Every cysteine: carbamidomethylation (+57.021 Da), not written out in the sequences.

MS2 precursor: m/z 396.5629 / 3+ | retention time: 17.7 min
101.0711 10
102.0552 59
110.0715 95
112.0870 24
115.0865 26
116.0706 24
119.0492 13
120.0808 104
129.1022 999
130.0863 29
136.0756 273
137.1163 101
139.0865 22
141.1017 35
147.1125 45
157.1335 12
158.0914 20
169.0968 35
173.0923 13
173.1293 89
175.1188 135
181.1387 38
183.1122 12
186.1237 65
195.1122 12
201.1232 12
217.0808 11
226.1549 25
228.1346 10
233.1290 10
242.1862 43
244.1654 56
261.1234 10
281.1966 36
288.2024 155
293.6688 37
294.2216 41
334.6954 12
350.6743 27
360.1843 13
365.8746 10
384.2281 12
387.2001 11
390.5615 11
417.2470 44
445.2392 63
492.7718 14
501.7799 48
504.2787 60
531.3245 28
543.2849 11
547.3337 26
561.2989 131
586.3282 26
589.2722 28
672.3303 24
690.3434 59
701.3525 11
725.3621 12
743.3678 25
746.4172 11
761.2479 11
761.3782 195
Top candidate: GKLKAEGSEIR - 99%
PTMs: none
Elemental formula: C50H90N16O17
Mass error: -0.1 ppm
Source protein: Protein disulfide-isomerase (P4HB, P07237)
Protein's organism: Homo sapiens
Observed mass: 1186.667 Da
Residues whose order the peaks leave open: G1-K2
Fragment assignments: 761.38 -> y7; 288.20 -> y2; 175.12 -> y1; 561.30 -> y5; 186.12 -> b2; 445.24 -> y8++; 504.28 -> y4; 690.34 -> y6; 102.06 -> imm(E); 501.78 -> y9++; 417.25 -> y3; 281.20 -> b3-H2O; 169.10 -> b2-NH3; 141.10 -> b3-H2O++; 743.37 -> y7-H2O; 112.09 -> imm(R-NH3); 672.33 -> y6-H2O; 158.09 -> y1-NH3; 492.77 -> y9-H2O++; 543.28 -> y5-H2O; 390.56 -> precursor-H2O+++

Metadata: Source organism: Homo sapiens. Ions fragmented via HCD.